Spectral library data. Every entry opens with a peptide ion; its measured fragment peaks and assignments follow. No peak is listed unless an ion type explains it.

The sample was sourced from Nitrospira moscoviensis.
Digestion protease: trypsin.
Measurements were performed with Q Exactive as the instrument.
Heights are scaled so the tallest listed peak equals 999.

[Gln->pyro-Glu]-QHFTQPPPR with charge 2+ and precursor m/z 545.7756
84.045 228 a_1+
101.072 249 immonium Q
110.072 999 immonium H
120.081 593 immonium F
158.093 148 y_1-NH3+
175.119 691 y_1+
221.104 175 a_2+
249.099 497 b_2+
396.167 142 b_3+
466.279 377 y_4+
Certainty: 99%

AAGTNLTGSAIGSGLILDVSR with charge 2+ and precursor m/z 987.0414
175.119 638 y_1+
200.140 179 int NL-CO
228.136 217 int NL
245.126 120 y_2-NH3+
262.152 228 y_2+
311.173 125 int TNL-H2O
329.184 121 int TNL
361.219 619 y_3+
398.170 188 b_5-NH3+
476.247 235 y_4+
528.282 242 b_6+
589.333 233 y_5+
826.408 125 b_10-H2O+
872.525 138 y_8+
959.555 233 y_9+
1016.579 999 y_10+
1129.664 452 y_11+
1200.691 323 y_12+
1287.736 202 y_13+
1344.754 860 y_14+
1445.804 838 y_15+
Certainty: 99%

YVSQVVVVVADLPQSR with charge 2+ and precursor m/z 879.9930
136.076 999 immonium Y
175.120 386 y_1+
216.098 488 int SQ
226.120 206 int PQ
235.144 396 a_2+
263.139 352 b_2+
315.166 415 int VSQ
414.236 172 int VSQV
470.240 218 y_4-NH3+
478.232 137 b_4+
487.264 328 y_4+
577.300 138 b_5+
600.348 890 y_5+
715.378 135 y_6+
786.412 169 y_7+
885.479 347 y_8+
984.548 322 y_9+
1083.620 455 y_10+
1182.687 479 y_11+
1281.748 154 y_12+
Certainty: 99%

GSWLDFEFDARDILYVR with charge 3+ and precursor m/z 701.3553
158.092 51 y_1-NH3+
159.092 999 immonium W
175.120 280 y_1+
201.123 42 int LD-CO
227.176 30 int IL
229.118 40 int LD
235.108 97 int DF-CO
246.124 29 int SW-CO
249.124 35 int FE-CO
257.161 44 y_2-NH3+
263.103 56 int DF
274.120 43 int SW
277.119 28 int FE
313.130 266 b_3-H2O+
331.140 84 b_3+
437.253 31 y_3+
503.297 310 y_8++
550.338 41 y_4+
634.342 57 y_10++
663.421 104 y_5+
698.873 27 y_11++
772.400 220 y_12++
778.449 53 y_6+
829.915 237 y_13++
886.455 167 y_14++
Certainty: 99%

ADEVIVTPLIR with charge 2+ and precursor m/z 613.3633
86.097 654 immonium L/I
102.056 292 immonium E
159.077 267 a_2+
175.119 372 y_1+
183.114 119 int VT-H2O
183.150 125 int PL-CO
185.165 159 int VI-CO
187.072 999 b_2+
201.124 201 int VT
211.144 92 int PL
213.160 120 int VI
229.118 204 int EV
245.077 208 int DE
288.120 79 a_3+
298.104 63 b_3-H2O+
316.115 996 b_3+
344.146 147 int DEV
387.189 148 a_4+
415.183 322 b_4+
481.314 153 y_4-NH3+
498.341 295 y_4+
599.391 461 y_5+
698.458 939 y_6+
811.542 923 y_7+
910.610 181 y_8+
Certainty: 99%